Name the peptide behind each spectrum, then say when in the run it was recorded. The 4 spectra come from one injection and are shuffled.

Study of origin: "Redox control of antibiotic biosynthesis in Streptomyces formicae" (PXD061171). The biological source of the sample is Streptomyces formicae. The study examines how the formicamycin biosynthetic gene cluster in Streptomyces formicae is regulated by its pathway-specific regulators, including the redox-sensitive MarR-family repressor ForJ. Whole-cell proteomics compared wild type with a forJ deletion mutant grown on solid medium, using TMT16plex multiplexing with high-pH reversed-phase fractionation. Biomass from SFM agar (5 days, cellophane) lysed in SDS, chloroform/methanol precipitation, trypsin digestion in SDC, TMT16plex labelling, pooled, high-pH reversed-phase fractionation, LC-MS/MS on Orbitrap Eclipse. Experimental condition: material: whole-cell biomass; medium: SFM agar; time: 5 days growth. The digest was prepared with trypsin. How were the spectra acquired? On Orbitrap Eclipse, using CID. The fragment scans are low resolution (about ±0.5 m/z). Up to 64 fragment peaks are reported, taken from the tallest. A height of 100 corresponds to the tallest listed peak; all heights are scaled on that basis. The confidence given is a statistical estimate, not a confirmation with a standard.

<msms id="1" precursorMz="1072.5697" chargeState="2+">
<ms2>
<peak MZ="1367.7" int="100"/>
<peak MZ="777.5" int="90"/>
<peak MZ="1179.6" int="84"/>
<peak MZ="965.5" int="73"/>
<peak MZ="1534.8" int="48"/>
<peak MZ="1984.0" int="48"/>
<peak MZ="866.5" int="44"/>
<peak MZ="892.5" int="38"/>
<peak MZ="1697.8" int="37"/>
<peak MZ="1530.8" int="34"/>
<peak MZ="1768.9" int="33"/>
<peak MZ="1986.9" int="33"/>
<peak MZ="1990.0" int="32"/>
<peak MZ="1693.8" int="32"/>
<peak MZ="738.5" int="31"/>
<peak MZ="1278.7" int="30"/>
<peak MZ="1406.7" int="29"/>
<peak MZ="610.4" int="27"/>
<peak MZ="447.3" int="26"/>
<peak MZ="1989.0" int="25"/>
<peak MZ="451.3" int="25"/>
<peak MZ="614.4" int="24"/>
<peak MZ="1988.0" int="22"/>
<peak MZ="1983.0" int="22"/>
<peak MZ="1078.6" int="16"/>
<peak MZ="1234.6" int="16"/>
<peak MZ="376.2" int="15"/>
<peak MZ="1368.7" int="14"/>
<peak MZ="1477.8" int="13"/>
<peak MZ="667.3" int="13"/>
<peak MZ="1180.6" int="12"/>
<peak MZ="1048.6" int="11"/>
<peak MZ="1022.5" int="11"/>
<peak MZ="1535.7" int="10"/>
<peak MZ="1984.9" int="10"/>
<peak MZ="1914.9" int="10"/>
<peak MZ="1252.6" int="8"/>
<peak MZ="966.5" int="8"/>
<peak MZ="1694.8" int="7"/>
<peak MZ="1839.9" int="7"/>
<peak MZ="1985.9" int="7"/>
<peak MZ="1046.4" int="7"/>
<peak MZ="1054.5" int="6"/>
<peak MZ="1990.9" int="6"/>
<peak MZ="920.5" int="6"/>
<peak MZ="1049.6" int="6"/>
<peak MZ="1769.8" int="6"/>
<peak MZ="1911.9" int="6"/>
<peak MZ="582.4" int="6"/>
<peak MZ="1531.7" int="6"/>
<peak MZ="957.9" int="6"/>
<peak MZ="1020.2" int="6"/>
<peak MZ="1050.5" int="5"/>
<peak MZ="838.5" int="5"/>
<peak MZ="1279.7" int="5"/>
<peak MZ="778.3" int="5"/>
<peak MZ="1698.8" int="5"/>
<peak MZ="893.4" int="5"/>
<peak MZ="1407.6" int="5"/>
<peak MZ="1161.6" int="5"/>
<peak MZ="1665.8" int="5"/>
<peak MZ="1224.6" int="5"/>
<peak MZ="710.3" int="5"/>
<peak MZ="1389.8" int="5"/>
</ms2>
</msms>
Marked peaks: 451.3 y1 +K(tmtpro), 614.4 y2 +Y, 777.5 y3 +Y, 892.5 y4 +D, 1078.6 y5 +W, 1179.6 y6 +T, 1278.7 y7 +V, 1406.7 y8 +Q, 1477.8 y9 +A, 1534.8 y10 +G, 1697.8 y11 +Y, 1768.9 y12 +A, 376.2 b1 +(tmtpro)-A, 447.3 b2 +A, 610.4 b3 +Y, 667.3 b4 +G, 738.5 b5 +A, 866.5 b6 +Q, 965.5 b7 +V, 1252.6 b9 +TW, 1367.7 b10 +D, 1530.8 b11 +Y, 1693.8 b12 +Y, 1161.6 y6-H2O, 1389.8 y8-NH3, 1048.6 b8-H2O, 1234.6 b9-H2O, 582.4 a3, 710.3 a5, 838.5 a6, 1224.6 a9, 1665.8 a12, 778.3 y3 13C, 893.4 y4 13C, 966.5 b7 13C, 1180.6 y6 13C, 1279.7 y7 13C, 1368.7 b10 13C, 1407.6 y8 13C, 1531.7 b11 13C, 1535.7 y10 13C, 1694.8 b12 13C, 1698.8 y11 13C, 1769.8 y12 13C
Top candidate: (tmtpro)-AAYGAQVTWDYYK(tmtpro)
Confidence: firm
Eluted at 77.2 min

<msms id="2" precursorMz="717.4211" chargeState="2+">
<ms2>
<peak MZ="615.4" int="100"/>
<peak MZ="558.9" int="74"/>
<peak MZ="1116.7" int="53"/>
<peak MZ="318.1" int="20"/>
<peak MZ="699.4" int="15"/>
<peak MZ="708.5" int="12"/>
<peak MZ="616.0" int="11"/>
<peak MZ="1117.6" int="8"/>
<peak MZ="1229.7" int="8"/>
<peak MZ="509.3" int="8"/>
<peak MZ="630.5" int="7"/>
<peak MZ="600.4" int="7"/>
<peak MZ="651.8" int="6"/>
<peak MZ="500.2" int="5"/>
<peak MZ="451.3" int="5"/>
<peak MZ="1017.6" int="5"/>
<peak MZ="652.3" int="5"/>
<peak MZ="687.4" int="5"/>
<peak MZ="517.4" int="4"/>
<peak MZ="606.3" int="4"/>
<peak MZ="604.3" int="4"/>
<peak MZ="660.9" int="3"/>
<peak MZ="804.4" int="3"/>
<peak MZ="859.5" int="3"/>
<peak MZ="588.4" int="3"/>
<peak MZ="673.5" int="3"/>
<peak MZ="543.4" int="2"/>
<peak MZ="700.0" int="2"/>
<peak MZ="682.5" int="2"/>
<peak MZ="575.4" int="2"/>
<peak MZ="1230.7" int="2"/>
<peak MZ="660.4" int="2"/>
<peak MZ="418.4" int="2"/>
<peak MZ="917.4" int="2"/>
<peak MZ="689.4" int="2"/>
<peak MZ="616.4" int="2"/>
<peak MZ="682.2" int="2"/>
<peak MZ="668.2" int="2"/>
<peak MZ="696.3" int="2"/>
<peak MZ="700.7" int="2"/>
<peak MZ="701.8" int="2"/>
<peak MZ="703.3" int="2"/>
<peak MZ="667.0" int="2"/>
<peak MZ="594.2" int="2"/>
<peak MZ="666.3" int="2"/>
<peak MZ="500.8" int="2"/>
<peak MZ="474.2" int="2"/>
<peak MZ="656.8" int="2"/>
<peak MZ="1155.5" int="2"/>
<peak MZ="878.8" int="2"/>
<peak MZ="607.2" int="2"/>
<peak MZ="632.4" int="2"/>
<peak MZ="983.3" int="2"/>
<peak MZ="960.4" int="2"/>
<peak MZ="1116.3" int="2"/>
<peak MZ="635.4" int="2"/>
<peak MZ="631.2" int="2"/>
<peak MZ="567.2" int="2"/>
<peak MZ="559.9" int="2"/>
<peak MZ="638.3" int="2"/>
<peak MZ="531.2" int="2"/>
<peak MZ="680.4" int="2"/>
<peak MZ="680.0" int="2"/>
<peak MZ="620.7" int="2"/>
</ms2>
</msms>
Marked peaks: 318.1 y2 +LW, 575.4 y5 +TGV, 804.4 y8 +GGD, 917.4 y9 +L, 418.4 b1 +(tmtpro)-L, 517.4 b2 +V, 630.5 b3 +L, 687.4 b4 +G, 859.5 b6 +GD, 1017.6 b8 +TG, 1116.7 b9 +V, 1229.7 b10 +L, 708.5 p-H2O^2, 1117.6 b9 13C, 1230.7 b10 13C
Top candidate: (tmtpro)-LVLGGDTGVLW
Confidence: firm
Eluted at 104.8 min

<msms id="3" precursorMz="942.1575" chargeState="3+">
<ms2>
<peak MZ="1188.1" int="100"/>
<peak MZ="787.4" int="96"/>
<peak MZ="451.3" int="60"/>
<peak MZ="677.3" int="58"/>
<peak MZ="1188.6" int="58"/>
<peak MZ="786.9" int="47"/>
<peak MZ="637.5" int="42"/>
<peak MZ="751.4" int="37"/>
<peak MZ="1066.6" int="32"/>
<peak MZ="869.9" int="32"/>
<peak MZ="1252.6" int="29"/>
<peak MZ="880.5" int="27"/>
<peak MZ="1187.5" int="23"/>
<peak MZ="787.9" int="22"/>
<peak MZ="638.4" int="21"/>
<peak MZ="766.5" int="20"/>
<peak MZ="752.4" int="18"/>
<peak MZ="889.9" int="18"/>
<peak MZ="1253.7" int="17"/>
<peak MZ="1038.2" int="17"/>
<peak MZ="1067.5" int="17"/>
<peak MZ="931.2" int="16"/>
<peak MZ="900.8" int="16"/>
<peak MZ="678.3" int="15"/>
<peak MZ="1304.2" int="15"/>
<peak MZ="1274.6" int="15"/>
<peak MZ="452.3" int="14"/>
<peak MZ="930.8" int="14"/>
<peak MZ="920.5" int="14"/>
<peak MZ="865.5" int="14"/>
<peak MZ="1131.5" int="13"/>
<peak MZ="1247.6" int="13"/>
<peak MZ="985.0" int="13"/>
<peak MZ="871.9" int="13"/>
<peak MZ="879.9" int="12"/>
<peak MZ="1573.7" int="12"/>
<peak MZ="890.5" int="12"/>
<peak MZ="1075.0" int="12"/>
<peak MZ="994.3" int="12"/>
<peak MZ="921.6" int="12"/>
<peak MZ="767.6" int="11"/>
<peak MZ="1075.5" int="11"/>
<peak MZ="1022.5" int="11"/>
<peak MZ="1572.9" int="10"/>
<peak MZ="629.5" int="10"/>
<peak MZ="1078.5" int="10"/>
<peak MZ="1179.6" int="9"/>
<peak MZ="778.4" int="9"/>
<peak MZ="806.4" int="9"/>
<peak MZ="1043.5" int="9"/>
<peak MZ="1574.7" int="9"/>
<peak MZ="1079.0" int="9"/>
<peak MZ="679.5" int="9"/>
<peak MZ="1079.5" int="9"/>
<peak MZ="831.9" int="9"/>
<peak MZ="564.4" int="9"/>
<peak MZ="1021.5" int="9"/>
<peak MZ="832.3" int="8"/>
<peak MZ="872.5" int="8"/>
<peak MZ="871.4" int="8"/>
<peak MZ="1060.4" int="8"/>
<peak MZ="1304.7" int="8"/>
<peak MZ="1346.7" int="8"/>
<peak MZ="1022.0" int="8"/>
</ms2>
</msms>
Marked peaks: 451.3 y1 +K(tmtpro), 637.5 y2 +W, 751.4 y3 +N, 1066.6 y5 +EW, 1252.6 y6 +W, 832.3 y10^2, 1075.0 y15^2, 677.3 b4, 1060.4 b8, 1274.6 b10 +TI, 1572.9 b13 +ANL, 787.4 b13^2, 879.9 b14^2 +W, 1188.1 b18^2, 920.5 y4-NH3, 1043.5 b8-NH3, 452.3 y1 13C, 638.4 y2 13C, 678.3 b4 13C, 752.4 y3 13C, 1067.5 y5 13C, 1253.7 y6 13C, 1573.7 b13 13C
Top candidate: (tmtpro)-DTGVPNGDTIANLWEWNWK(tmtpro)
Confidence: firm
Eluted at 102.9 min

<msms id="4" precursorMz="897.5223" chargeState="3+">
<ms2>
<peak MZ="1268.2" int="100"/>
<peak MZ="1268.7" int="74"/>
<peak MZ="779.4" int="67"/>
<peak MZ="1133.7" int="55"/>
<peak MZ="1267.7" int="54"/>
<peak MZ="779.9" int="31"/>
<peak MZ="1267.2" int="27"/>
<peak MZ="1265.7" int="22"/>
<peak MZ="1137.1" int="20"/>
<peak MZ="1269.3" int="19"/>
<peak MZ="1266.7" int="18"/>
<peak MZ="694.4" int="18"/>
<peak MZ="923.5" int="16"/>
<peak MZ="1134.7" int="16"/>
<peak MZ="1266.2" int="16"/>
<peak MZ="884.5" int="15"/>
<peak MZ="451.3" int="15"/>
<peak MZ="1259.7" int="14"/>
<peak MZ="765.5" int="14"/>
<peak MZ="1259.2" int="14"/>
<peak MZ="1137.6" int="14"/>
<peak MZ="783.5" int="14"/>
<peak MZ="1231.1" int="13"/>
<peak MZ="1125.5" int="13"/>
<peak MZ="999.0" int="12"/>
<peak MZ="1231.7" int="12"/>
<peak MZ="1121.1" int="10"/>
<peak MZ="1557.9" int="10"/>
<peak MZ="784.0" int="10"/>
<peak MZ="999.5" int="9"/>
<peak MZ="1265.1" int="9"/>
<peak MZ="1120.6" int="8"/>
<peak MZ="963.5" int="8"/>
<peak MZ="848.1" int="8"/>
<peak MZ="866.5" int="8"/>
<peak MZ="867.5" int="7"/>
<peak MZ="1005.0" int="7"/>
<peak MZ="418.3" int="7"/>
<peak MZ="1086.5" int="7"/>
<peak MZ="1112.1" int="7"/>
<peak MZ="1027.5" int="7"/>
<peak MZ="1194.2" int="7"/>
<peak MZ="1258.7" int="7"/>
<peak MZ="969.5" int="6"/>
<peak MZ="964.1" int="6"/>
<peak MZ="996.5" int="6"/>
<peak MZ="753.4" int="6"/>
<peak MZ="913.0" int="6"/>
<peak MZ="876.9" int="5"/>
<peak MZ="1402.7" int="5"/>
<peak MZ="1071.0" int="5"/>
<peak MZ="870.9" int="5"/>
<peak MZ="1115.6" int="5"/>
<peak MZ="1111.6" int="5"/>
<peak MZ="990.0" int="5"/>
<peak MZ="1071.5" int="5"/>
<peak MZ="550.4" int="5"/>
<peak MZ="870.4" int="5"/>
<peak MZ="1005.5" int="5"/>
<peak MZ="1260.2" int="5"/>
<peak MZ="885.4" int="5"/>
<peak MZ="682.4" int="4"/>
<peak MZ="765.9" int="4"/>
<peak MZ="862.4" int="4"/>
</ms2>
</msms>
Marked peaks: 451.3 y1 +K(tmtpro), 550.4 y2 +V, 694.4 y4 +GS, 765.5 y5 +A, 866.5 y6 +T, 923.5 y7 +G, 1133.7 y9 +PL, 783.5 y10^2 +K(tmtpro), 848.1 y11^2 +E, 969.5 y13^2 +NE, 1005.0 y14^2 +A, 1086.5 y15^2 +Y, 1137.1 y16^2 +T, 418.3 b1 +(tmtpro)-L, 682.4 b3 +TY, 753.4 b4 +A, 867.5 b5 +N, 996.5 b6 +E, 1125.5 b7 +E, 1557.9 b8 +K(tmtpro), 779.4 b8^2, 884.5 b10^2 +PL, 963.5 b12^2 +GT, 999.0 b13^2 +A, 1027.5 b14^2 +G, 1071.0 b15^2 +S, 1121.1 b16^2 +V, 990.0 b13-H2O^2, 1111.6 b16-H2O^2, 1134.7 y9 13C
Top candidate: (tmtpro)-LTYANEEK(tmtpro)PLGTAGSVK(tmtpro)
Confidence: firm
Eluted at 66.9 min